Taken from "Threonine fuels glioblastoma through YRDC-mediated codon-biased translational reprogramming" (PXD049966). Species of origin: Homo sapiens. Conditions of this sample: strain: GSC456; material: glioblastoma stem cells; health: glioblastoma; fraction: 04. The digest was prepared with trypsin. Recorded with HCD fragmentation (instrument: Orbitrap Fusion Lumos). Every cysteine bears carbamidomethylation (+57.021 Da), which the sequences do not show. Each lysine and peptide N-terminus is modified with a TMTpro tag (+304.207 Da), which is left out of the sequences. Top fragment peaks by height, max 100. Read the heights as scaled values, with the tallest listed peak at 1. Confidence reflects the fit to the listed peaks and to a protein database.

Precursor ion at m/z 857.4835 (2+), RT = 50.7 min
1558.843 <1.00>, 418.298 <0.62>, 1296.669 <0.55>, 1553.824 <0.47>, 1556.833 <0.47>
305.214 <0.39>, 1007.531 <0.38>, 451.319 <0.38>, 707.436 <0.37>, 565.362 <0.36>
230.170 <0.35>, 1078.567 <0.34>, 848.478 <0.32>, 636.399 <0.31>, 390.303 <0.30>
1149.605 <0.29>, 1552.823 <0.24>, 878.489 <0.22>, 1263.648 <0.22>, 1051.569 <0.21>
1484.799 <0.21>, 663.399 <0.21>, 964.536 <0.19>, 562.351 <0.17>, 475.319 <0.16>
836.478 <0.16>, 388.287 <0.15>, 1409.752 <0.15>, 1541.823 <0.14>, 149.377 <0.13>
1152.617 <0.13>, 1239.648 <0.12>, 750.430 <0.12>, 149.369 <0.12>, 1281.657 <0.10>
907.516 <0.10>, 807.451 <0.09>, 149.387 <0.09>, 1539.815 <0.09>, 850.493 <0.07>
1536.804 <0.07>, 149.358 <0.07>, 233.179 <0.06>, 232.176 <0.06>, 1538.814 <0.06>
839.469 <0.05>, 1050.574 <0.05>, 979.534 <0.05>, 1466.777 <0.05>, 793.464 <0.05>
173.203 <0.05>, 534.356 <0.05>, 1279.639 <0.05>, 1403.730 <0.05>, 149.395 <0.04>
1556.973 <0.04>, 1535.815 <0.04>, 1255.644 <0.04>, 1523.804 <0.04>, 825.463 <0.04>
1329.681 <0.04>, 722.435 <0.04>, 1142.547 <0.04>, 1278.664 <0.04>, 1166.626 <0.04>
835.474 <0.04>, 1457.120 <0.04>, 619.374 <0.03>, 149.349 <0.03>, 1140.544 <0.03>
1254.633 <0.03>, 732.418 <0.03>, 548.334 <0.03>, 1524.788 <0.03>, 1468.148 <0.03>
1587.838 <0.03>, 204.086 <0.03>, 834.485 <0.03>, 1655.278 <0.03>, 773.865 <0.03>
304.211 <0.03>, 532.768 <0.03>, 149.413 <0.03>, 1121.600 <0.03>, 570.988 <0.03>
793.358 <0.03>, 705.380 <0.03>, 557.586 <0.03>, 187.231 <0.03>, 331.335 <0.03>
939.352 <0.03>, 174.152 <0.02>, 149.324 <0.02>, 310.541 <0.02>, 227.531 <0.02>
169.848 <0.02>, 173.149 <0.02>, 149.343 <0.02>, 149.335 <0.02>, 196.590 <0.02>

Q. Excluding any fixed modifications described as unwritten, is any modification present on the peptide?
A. No, there is none to report.

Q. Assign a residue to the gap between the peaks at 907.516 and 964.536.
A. gap=57.020; residue=glycine (G); residue mass=57.021

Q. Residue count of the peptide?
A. 12 residues in total.

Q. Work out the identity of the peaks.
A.
b1 418.298
y11 1296.669
cleaved tag 305.214
b8 1007.531
y1 451.319
y4 707.436
y2 565.362
b9 1078.567
precursor-H2O^2 848.478
y3 636.399
a1 390.303
b10 1149.605
b7 878.489
b11 1263.648
y8 1051.569
b4 663.399
y7 964.536
b3 562.351
b2 475.319
y5 836.478
y9 1152.617
y10 1239.648
b5 750.430
y6 907.516
b6 807.451
a7 850.493
a9 1050.574
a8 979.534
a3 534.356
y11-NH3 1279.639
a5 722.435
y11-H2O 1278.664
y3-NH3 619.374
b5-H2O 732.418
y2-NH3 548.334

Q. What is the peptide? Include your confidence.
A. IGSTSGAEAANK
Posterior probability: 0.99

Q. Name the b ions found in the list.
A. b1, b2, b3, b4, b5, b6, b7, b8, b9, b10 and b11.

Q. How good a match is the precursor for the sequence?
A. Calculated m/z 857.4850 implies an error of -1.7 ppm.

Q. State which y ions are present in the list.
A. y1, y2, y3, y4, y5, y6, y7, y8, y9, y10 and y11.

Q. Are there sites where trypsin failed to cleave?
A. None present.